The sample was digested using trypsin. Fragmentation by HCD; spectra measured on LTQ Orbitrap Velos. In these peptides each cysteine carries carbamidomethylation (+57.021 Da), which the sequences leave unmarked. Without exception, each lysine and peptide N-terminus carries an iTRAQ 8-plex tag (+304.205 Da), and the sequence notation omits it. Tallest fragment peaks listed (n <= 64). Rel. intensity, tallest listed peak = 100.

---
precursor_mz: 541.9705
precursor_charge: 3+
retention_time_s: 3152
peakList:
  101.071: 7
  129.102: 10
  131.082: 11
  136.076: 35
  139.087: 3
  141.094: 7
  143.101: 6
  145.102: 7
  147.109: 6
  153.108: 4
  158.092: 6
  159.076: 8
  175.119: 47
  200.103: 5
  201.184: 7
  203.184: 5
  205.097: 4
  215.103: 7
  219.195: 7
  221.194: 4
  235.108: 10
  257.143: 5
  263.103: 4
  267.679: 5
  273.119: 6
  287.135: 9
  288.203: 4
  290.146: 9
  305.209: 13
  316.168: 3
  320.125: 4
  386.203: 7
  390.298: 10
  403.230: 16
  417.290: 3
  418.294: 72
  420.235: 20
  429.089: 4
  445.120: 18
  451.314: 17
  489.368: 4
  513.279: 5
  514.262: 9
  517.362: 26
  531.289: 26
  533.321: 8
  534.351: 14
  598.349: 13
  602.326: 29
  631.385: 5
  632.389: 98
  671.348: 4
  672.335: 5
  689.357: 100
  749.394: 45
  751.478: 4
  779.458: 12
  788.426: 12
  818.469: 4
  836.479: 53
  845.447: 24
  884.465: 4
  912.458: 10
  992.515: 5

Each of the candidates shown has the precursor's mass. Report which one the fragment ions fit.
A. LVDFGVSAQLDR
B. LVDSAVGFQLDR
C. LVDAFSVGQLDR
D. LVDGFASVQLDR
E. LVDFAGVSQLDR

The peptide is LVDFGVSAQLDR (A). Counting the matched b and y ions gives 14 for A, 8 for B, 8 for C, 10 for D and 10 for E.

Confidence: secure
Fragment annotation: 101.071 -> imm Q, 131.082 -> int SA-CO, 158.092 -> y1-NH3, 159.076 -> int SA, 175.119 -> y1, 200.103 -> int AQ, 205.097 -> int FG, 215.103 -> int VD, 235.108 -> int DF-CO, 257.143 -> y4-H2O^2+, 263.103 -> int DF, 273.119 -> y2-NH3, 287.135 -> int SAQ, 290.146 -> y2, 305.209 -> whole tag, 320.125 -> int DFG, 386.203 -> y3-NH3, 390.298 -> a1, 403.230 -> y3, 418.294 -> b1, 489.368 -> a2, 513.279 -> y4-H2O, 514.262 -> y4-NH3, 517.362 -> b2, 531.289 -> y4, 602.326 -> y5, 632.389 -> b3, 671.348 -> y6-H2O, 672.335 -> y6-NH3, 689.357 -> y6, 779.458 -> b4, 788.426 -> y7, 818.469 -> b5-H2O, 836.479 -> b5, 845.447 -> y8, 992.515 -> y9